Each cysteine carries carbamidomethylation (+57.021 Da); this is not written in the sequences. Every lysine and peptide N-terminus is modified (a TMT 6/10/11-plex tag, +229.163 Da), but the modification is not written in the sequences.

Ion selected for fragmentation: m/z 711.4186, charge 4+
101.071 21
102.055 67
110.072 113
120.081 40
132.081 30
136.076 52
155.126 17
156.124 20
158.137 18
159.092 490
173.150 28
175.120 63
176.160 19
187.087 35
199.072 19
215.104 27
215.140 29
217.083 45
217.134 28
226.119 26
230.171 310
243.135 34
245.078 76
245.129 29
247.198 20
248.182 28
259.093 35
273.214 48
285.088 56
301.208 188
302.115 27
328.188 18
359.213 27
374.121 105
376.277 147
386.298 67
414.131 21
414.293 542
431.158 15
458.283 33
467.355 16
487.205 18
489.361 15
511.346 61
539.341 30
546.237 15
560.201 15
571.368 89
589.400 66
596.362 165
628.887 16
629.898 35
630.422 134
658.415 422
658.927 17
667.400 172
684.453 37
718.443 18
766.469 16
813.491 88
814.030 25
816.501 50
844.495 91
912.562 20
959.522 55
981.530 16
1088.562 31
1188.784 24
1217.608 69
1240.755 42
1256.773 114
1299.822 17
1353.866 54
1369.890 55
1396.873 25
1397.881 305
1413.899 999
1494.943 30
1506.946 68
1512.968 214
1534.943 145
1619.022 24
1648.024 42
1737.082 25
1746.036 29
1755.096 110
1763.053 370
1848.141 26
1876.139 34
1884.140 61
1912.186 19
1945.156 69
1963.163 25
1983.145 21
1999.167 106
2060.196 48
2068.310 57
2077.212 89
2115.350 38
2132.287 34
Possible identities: {"EVLLEVQKHLDLSNVAGYK": "99%"}
Modifications: only the fixed ones | Precursor error: -4.2 ppm | Matched intensity: 33% | Backbone bonds with an ion: 17 of 18 | Protein match: Protein kinase C and casein kinase substrate in neurons protein 2 (PACSIN2, Q9UNF0) | Protein positions: 246-264 | Organism: Homo sapiens | Stretches of unproven order: Q7-K8
Fragment annotation: immonium Q (101.071), immonium E (102.055), immonium H (110.072), immonium Y (136.076), whole tag (230.171), b(1)+ (359.213), y(1)+ (376.277), b(2)+ (458.283), y(2)+ (539.341), b(3)+ (571.368), y(3)+ (596.362), y(4)+ (667.400), b(4)+ (684.453), y(5)+ (766.469), b(5)+ (813.491), b(6)+ (912.562), a(8)+ (1369.890), b(8)+ (1397.881), a(9)+ (1506.946), b(9)+ (1534.943), b(10)+ (1648.024), b(11)-NH3+ (1746.036), b(11)+ (1763.053), a(12)+ (1848.141), b(12)+ (1876.139), b(13)-H2O+ (1945.156), b(13)+ (1963.163), b(14)-NH3+ (2060.196), b(14)+ (2077.212)
Likely interfering peptide: ALPFWNEEIVPQIKEGKR (4+), giving y(1)+ (175.120), b(2)+ (414.293), b(3)+ (511.346), y(3)+ (589.400), b(4)+ (658.415), y(4)+ (718.443), b(5)+ (844.495), y(6)+ (1188.784), y(8)+ (1413.899), y(9)+ (1512.968), y(11)+ (1755.096), y(12)+ (1884.140)

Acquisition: Taxon: Homo sapiens. Sample conditions: strain: iPSC line with NKX2-1 GFP and SFTPC tdTomato reporters; material: iPSC-derived alveolar epithelial type 2 cells; genotype: doxycycline-inducible KRAS G12D in AAVS1; extract: whole proteome; tmt mix: doxycycline vs vehicle. Cleaved with trypsin. Tandem mass spectra were obtained on Q Exactive HF-X. Peaks come from MaxQuant's processed lists, in which most multiply charged fragments are given as 1+.